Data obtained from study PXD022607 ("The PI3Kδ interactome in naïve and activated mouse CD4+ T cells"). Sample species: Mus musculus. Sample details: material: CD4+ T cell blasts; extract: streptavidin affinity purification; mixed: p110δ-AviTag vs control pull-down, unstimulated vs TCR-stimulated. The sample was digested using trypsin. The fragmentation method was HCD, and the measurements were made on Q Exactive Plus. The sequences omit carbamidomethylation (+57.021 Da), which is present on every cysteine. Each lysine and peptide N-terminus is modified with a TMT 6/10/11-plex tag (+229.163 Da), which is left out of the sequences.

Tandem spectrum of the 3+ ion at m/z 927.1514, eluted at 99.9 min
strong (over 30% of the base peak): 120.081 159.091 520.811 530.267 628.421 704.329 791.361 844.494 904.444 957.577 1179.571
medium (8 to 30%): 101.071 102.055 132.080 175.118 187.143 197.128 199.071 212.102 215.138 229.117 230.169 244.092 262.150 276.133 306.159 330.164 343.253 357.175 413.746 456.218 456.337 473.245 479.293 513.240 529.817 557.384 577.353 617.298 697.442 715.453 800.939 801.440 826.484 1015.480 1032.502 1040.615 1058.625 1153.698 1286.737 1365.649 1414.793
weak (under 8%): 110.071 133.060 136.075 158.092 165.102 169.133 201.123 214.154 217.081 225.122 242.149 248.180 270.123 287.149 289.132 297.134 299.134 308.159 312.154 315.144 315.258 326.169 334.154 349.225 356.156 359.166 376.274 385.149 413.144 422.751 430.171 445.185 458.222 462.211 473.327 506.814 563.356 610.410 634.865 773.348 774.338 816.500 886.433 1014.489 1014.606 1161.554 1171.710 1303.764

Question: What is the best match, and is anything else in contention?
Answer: LLTASELTLDQWFQLSSSGPNSR
Estimated confidence: 0.99
Lower-ranked matches: none

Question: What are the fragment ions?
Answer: 101.071 Q immonium, 102.055 E immonium, 120.081 F immonium, 158.092 y1-NH3, 159.091 W immonium, 175.118 y1, 187.143 internal LT-CO, 197.128 internal LT-H2O, 199.071 internal SE-H2O, 201.123 internal LS, 212.102 internal PN, 214.154 internal QL-CO, 215.138 internal LT, 217.081 internal SE, 229.117 internal LD, 230.169 cleaved tag, 242.149 internal QL, 244.092 internal DQ, 262.150 y2, 276.133 internal FQ, 287.149 internal QW-CO, 299.134 internal PNS, 306.159 internal WF-CO, 312.154 internal SEL-H2O, 315.144 internal QW, 315.258 a1, 330.164 internal SEL, 334.154 internal WF, 343.253 b1, 356.156 internal SGPN, 357.175 internal LDQ, 359.166 y3-NH3, 430.171 internal DQW, 456.218 y4-NH3, 456.337 b2, 458.222 internal TLDQ, 462.211 internal QWF, 473.245 y4, 513.240 y5-NH3, 530.267 y5, 557.384 b3, 610.410 b4-H2O, 617.298 y6, 628.421 b4, 697.442 b5-H2O, 704.329 y7, 715.453 b5, 773.348 y8-H2O, 774.338 y8-NH3, 791.361 y8, 816.500 a6, 826.484 b6-H2O, 844.494 b6, 886.433 y9-H2O, 904.444 y9, 957.577 b7, 1014.489 y10-H2O, 1015.480 y10-NH3, 1032.502 y10, 1040.615 b8-H2O, 1058.625 b8, 1153.698 b9-H2O, 1161.554 y11-H2O, 1171.710 b9, 1179.571 y11, 1286.737 b10, 1365.649 y12, 1414.793 b11

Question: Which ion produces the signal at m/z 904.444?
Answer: m/z 904.444 is due to y9, that is, the last 9 residues (LSSSGPNSR), charge 1+.

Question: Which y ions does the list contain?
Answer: y1, y2, y4, y5, y6, y7, y8, y9, y10, y11 and y12.

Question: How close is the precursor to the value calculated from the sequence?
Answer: The m/z calculates to 927.1536, so the error is -2.4 ppm.